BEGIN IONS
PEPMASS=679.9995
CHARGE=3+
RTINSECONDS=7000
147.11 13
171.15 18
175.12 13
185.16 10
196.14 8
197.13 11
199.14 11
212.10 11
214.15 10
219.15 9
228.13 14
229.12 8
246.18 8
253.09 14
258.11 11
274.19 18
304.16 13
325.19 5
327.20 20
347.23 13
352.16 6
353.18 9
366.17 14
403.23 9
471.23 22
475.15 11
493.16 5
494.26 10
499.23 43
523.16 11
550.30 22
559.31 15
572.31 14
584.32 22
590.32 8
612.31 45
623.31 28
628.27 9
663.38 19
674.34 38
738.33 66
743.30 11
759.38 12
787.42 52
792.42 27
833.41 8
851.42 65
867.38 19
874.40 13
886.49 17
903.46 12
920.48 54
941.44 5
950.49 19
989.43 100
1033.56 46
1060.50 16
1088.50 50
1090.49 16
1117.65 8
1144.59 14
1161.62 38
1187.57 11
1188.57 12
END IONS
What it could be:
1) FVDHIFDDVVIDEM(ox)TVK | confident, 99%
Modifications: oxidation on M14
Precursor error: +0.1 ppm
Cleavages seen: 13 of 16
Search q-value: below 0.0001
Stretches of unproven order: F1-H4
Fragment ions: 989.43 -> b8 | 738.33 -> y6 | 851.42 -> y7 | 787.42 -> y7-CH4SO | 1088.50 -> b9 | 612.31 -> b5 | 499.23 -> b4 | 674.34 -> y6-CH4SO | 623.31 -> y5 | 584.32 -> a5 | 471.23 -> a4 | 950.49 -> y8 | 171.15 -> VV-CO internal | 886.49 -> y8-CH4SO | 559.31 -> y5-CH4SO | 366.17 -> DHI internal | 253.09 -> DH internal | 147.11 -> y1 | 874.40 -> b7 | 347.23 -> y3 | 1188.57 -> b10 isotope | 759.38 -> b6 | 199.14 -> VV internal | 1187.57 -> b10 | 494.26 -> y4 | 219.15 -> a2 | 229.12 -> ID internal | 833.41 -> y7-H2O | 246.18 -> y2 | 352.16 -> VDH internal | 493.16 -> DEM(ox)T internal

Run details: Sample origin: Mytilus edulis. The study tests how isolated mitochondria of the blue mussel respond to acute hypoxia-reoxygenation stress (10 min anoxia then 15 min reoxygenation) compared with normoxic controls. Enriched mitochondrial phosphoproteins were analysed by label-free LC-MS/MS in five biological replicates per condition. Experimental condition: material: digestive gland mitochondria; extract: phosphoprotein enrichment; treatment: normoxic control. The peptides result from digestion with trypsin. Analysis was carried out on Q Exactive.